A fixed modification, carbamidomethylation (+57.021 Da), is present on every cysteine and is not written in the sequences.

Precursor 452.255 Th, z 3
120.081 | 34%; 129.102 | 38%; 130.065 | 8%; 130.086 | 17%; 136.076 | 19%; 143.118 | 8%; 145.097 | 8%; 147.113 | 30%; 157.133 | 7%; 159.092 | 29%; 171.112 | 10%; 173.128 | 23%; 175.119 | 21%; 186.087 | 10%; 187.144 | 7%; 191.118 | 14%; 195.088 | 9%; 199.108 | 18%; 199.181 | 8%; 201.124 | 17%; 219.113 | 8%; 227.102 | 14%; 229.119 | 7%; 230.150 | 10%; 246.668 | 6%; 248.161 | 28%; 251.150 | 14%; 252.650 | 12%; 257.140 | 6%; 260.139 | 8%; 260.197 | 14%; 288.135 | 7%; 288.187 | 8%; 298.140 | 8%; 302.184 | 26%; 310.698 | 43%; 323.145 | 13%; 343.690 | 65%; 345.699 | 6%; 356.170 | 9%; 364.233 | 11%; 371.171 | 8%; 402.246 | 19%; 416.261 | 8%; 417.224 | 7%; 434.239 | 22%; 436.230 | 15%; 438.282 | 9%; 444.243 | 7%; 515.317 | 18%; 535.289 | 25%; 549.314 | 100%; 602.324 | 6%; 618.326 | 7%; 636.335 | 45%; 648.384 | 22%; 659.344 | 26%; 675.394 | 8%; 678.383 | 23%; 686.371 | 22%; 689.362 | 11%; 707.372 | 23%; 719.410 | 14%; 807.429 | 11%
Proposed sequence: LLHGQVATTWTK (0.99)
PTMs: none | Molecular formula: C62H99N17O17 | Bond coverage: 8 of 11 | Precursor neutral mass: 1353.743 Da
Fragment assignments:
120.081 | 34% <?>; 129.102 | 38% <y1-H2O>; 130.065 | 8% <?>; 130.086 | 17% <y1-NH3>; 136.076 | 19% <?>; 143.118 | 8% <?>; 145.097 | 8% <?>; 147.113 | 30% <y1>; 157.133 | 7% <?>; 159.092 | 29% <imm W>; 171.112 | 10% <?>; 173.128 | 23% <?>; 175.119 | 21% <?>; 186.087 | 10% <?>; 187.144 | 7% <?>; 191.118 | 14% <?>; 195.088 | 9% <?>; 199.108 | 18% <?>; 199.181 | 8% <a2>; 201.124 | 17% <?>; 219.113 | 8% <?>; 227.102 | 14% <?>; 229.119 | 7% <?>; 230.150 | 10% <y2-H2O>; 246.668 | 6% <?>; 248.161 | 28% <y2>; 251.150 | 14% <?>; 252.650 | 12% <?>; 257.140 | 6% <?>; 260.139 | 8% <?>; 260.197 | 14% <?>; 288.135 | 7% <?>; 288.187 | 8% <?>; 298.140 | 8% <?>; 302.184 | 26% <?>; 310.698 | 43% <?>; 323.145 | 13% <internal HGQ>; 343.690 | 65% <?>; 345.699 | 6% <?>; 356.170 | 9% <?>; 364.233 | 11% <b3>; 371.171 | 8% <?>; 402.246 | 19% <?>; 416.261 | 8% <?>; 417.224 | 7% <?>; 434.239 | 22% <y3>; 436.230 | 15% <internal LHGQ>; 438.282 | 9% <?>; 444.243 | 7% <?>; 515.317 | 18% <?>; 535.289 | 25% <y4>; 549.314 | 100% <b5>; 602.324 | 6% <?>; 618.326 | 7% <y5-H2O>; 636.335 | 45% <y5>; 648.384 | 22% <b6>; 659.344 | 26% <?>; 675.394 | 8% <?>; 678.383 | 23% <?>; 686.371 | 22% <?>; 689.362 | 11% <y6-H2O>; 707.372 | 23% <y6>; 719.410 | 14% <?>; 807.429 | 11% <?>

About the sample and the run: Experimental condition: organism: human gut microbiota; material: fecal microbes (stool). Protease: trypsin. Spectra were recorded on Orbitrap Fusion using HCD fragmentation.